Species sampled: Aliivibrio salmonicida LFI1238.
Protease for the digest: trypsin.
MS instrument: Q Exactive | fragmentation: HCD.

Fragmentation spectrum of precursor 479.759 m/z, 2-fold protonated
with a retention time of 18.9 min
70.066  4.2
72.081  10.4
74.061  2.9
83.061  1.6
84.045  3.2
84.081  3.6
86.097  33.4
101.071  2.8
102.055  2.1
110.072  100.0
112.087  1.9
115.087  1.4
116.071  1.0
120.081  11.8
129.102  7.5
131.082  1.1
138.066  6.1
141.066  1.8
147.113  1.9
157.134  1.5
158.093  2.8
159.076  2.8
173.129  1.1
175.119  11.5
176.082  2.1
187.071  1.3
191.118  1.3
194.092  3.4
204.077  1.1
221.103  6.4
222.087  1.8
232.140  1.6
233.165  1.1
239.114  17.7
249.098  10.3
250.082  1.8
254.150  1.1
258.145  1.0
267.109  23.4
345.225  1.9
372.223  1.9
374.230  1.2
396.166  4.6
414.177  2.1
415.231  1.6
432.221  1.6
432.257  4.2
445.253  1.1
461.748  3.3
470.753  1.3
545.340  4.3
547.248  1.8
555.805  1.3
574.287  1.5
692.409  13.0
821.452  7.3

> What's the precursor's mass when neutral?
Neutral mass: 957.503 Da; formula: (m/z − 1.00728) × 2.

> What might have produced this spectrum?
HEFLSGIR
Confidence: 99%
Could also be: n/a

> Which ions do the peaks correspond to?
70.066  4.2 ?
72.081  10.4 ?
74.061  2.9 ?
83.061  1.6 ?
84.045  3.2 imm E-H2O
84.081  3.6 ?
86.097  33.4 imm L/I
101.071  2.8 ?
102.055  2.1 imm E
110.072  100.0 imm H
112.087  1.9 imm R-NH3
115.087  1.4 ?
116.071  1.0 ?
120.081  11.8 imm F
129.102  7.5 ?
131.082  1.1 ?
138.066  6.1 ?
141.066  1.8 ?
147.113  1.9 ?
157.134  1.5 ?
158.093  2.8 y1-NH3
159.076  2.8 ?
173.129  1.1 ?
175.119  11.5 y1
176.082  2.1 ?
187.071  1.3 ?
191.118  1.3 ?
194.092  3.4 ?
204.077  1.1 ?
221.103  6.4 ?
222.087  1.8 ?
232.140  1.6 ?
233.165  1.1 ?
239.114  17.7 a2
249.098  10.3 b2-H2O
250.082  1.8 ?
254.150  1.1 ?
258.145  1.0 int. LSG
267.109  23.4 b2
345.225  1.9 y3
372.223  1.9 ?
374.230  1.2 ?
396.166  4.6 b3-H2O
414.177  2.1 b3
415.231  1.6 y4-NH3
432.221  1.6 ?
432.257  4.2 y4
445.253  1.1 ?
461.748  3.3 ?
470.753  1.3 p-H2O(2+)
545.340  4.3 y5
547.248  1.8 ?
555.805  1.3 ?
574.287  1.5 ?
692.409  13.0 y6
821.452  7.3 y7

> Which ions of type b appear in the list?
b2 and b3.

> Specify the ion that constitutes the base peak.
The peak at m/z 110.072 is the ion imm H, which here means the immonium ion of histidine.